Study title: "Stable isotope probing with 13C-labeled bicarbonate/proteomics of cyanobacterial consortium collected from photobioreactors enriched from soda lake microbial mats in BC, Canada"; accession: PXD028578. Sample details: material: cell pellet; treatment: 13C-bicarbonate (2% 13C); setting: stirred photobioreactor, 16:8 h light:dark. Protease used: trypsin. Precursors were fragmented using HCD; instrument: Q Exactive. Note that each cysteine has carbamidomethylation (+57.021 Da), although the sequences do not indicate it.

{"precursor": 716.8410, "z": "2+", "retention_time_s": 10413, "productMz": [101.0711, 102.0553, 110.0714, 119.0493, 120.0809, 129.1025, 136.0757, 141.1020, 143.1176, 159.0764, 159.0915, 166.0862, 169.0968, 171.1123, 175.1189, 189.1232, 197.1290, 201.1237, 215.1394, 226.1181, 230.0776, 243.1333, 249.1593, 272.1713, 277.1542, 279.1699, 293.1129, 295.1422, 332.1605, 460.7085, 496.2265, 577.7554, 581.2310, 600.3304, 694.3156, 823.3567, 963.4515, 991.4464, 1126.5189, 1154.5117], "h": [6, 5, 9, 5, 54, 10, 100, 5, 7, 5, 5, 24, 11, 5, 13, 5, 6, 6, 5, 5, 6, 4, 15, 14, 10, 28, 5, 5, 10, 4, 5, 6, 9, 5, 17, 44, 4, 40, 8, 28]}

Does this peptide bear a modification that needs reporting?
No, none to report.

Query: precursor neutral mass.
Applying (m/z − 1.00728) × 2 yields 1431.667 Da.

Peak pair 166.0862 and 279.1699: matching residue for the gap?
Peak-to-peak difference 113.0837; matches leucine or isoleucine (L/I), residue mass 113.0841.

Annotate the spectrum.
166.09 → y1 +F
279.17 → y2 +L
230.08 → b2 +ND
581.23 → b5 +VDH
694.32 → b6 +L
823.36 → b7 +E
460.71 → b8^2 +P
991.45 → b9 +A
496.23 → b9^2
1154.51 → b10 +Y
577.76 → b10^2
963.45 → a9
1126.52 → a10
141.10 → PA-CO internal
169.10 → PA internal
215.14 → LE-CO internal
243.13 → LE internal
249.16 → YL-CO internal
277.15 → YL internal
332.16 → PAY internal
102.06 → imm. E
110.07 → imm. H
120.08 → imm. F
136.08 → imm. Y

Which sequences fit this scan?
NDVDHLEPAYLF 99%

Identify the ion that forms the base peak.
The peak at m/z 136.0757 is imm. Y: the immonium ion of tyrosine.

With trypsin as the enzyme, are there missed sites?
No site was missed.

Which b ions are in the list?
b2, b5, b6, b7, b8, b9 and b10.

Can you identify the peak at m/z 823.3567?
The peak at m/z 823.3567 is the ion b7, which here means the first 7 residues (NDVDHLE), charge 1+.